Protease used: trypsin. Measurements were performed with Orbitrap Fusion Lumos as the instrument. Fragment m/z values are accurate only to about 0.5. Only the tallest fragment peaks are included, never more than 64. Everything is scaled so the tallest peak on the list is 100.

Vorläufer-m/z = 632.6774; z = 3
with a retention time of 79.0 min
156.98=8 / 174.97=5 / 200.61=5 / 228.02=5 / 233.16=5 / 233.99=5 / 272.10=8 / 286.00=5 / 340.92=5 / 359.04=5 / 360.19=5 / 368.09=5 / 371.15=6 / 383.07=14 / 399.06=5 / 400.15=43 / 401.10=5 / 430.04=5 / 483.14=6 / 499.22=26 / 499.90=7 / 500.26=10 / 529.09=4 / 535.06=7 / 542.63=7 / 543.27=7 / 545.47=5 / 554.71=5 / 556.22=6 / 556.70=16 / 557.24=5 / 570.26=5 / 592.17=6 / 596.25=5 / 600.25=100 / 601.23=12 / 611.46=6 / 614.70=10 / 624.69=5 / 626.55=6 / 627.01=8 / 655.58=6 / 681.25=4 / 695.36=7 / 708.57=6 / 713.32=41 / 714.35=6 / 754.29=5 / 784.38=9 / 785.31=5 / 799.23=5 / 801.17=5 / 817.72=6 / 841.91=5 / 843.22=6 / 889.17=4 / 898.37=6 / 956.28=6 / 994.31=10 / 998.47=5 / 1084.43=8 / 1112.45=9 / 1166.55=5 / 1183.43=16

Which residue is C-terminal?
R, that is, arginine.

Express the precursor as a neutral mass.
Neutral mass = 3 × (m/z − 1.00728) = 1895.010 Da.

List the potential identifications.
{"VKIEQGVDENALTVPQR": 0.99}

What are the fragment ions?
| m/z | ion |
|---|---|
| 174.97 | y_1 |
| 400.15 | y_3 |
| 200.61 | y_3^2 |
| 499.22 | y_4 |
| 600.25 | y_5 |
| 713.32 | y_6 |
| 784.38 | y_7 |
| 898.37 | y_8 |
| 228.02 | b_2 |
| 754.29 | b_7 |
| 998.47 | b_9 |
| 1112.45 | b_10 |
| 556.70 | b_10^2 |
| 1183.43 | b_11 |
| 592.17 | b_11^2 |
| 156.98 | y_1-H2O |
| 383.07 | y_3-NH3 |
| 695.36 | y_6-H2O |
| 570.26 | a_5 |
| 627.01 | parent-H2O^3 |
| 401.10 | y_3 isotope |
| 601.23 | y_5 isotope |
| 714.35 | y_6 isotope |
| 785.31 | y_7 isotope |

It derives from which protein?
Acriflavin resistance protein A (H16_A3729, Q0K5D6), residues 296 to 312.

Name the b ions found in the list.
b2, b7, b9, b10 and b11.

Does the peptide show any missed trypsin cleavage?
1 missed: after K2.

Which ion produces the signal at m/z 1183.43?
m/z 1183.43: b_11, the first 11 residues (VKIEQGVDENA), charge 1+.